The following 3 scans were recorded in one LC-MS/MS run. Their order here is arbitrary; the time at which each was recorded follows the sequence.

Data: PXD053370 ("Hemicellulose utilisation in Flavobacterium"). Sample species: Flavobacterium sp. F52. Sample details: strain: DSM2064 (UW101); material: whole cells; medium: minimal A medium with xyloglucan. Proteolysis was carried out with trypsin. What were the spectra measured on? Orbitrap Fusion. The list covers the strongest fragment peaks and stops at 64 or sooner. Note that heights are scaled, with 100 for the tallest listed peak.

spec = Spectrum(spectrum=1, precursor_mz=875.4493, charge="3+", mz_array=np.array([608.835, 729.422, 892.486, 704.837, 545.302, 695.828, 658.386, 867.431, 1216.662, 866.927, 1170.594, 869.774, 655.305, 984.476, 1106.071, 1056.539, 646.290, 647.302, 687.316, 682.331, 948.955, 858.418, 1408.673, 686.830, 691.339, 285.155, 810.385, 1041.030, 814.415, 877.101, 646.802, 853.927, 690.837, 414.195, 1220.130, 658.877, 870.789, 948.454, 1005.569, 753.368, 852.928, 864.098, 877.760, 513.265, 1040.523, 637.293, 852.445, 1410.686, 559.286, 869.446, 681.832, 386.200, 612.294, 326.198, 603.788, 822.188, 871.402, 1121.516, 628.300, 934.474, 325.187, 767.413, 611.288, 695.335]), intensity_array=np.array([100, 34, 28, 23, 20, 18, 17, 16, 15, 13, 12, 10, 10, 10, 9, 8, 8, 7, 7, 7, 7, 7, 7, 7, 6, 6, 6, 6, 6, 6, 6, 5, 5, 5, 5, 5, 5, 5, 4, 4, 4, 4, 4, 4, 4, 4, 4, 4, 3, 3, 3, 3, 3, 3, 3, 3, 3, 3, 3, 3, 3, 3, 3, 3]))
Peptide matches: {"GQVEVN(deam)DHLQTSVPNIYAIGDVVR": 0.90, "GQVEVNDHLQ(deam)TSVPNIYAIGDVVR": 0.05}
Peak identities (best match):
285.155 b(3)
325.187 int PNI
386.200 a(4)
414.195 b(4)
513.265 b(5)
545.302 y(5)
559.286 int PNIYA
608.835 y(11)^2
628.300 b(6)
646.290 b(12)-18^2
655.305 b(12)^2
658.386 y(6)
695.828 b(13)-18^2
704.837 b(13)^2
729.422 y(7)
753.368 b(14)^2
810.385 b(15)^2
858.418 b(16)-17^2
866.927 b(16)^2
867.431 b(16)^2+i
869.446 parent-18^3
869.774 parent-17^3
892.486 y(8)
948.454 b(17)^2
948.955 b(17)^2+i
1005.569 y(9)
1040.523 b(19)^2
1041.030 b(19)^2+i
1056.539 y(19)^2
1106.071 y(20)^2
1121.516 b(10)
1170.594 y(21)^2
1216.662 y(11)
1220.130 y(22)^2
1408.673 b(13)
Recorded at 40.5 min

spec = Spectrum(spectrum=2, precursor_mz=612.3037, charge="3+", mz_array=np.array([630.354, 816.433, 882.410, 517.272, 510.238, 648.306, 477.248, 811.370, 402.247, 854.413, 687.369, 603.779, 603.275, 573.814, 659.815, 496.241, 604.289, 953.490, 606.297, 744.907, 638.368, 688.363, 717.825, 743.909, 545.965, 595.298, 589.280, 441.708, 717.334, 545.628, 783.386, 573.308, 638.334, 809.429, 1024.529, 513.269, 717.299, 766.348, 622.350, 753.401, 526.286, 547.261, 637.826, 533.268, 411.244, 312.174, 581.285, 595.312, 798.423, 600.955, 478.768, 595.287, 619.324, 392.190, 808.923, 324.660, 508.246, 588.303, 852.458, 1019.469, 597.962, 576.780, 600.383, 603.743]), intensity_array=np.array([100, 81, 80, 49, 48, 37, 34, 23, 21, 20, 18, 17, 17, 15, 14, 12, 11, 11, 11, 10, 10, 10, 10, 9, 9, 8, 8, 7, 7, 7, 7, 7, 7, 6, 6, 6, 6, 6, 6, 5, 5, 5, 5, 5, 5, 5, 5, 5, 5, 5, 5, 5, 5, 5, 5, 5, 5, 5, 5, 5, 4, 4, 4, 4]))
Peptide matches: {"RFENTYAHWLN(deam)NIR": 0.98}
Peak identities:
324.660 b(5)^2
402.247 y(3)
441.708 b(7)^2
477.248 y(7)^2
510.238 b(8)^2
517.272 y(4)
547.261 b(4)
603.275 b(9)^2
603.779 b(9)^2+i
606.297 parent-18^3
630.354 y(5)
648.306 b(5)
659.815 b(10)^2
717.334 b(11)^2
811.370 b(6)
816.433 y(6)
854.413 a(7)
882.410 b(7)
953.490 y(7)
1019.469 b(8)
1024.529 y(8)
Recorded at 29.3 min

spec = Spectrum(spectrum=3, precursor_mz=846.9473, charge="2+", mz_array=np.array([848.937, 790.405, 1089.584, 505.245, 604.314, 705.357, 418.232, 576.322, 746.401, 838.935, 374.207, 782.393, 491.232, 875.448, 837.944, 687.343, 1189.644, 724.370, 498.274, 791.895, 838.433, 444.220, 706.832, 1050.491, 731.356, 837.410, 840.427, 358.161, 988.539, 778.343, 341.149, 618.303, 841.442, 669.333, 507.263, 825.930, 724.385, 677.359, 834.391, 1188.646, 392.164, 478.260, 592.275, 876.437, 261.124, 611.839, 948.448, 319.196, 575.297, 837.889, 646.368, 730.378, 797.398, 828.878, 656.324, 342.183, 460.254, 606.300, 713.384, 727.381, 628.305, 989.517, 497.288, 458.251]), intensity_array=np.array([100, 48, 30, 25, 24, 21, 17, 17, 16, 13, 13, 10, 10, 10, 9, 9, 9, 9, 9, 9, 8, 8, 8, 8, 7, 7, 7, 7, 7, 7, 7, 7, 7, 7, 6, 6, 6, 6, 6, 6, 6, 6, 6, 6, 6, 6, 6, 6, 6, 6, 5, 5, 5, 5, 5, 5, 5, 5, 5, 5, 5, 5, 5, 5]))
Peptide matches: {"LPYMVTLETNLN(deam)GVK": 0.90}
Peak identities:
374.207 b(3)
392.164 int PYM
418.232 y(4)
491.232 int PYMV
505.245 b(4)
576.322 a(5)
592.275 int PYMVT
604.314 b(5)
687.343 b(6)-18
705.357 b(6)
746.401 y(7)
790.405 y(14)^2
837.944 parent-18^2
838.433 parent-17^2
838.935 parent-17^2+i
875.448 y(8)
988.539 y(9)
1089.584 y(10)
1188.646 y(11)
1189.644 y(11)+i
Recorded at 40.3 min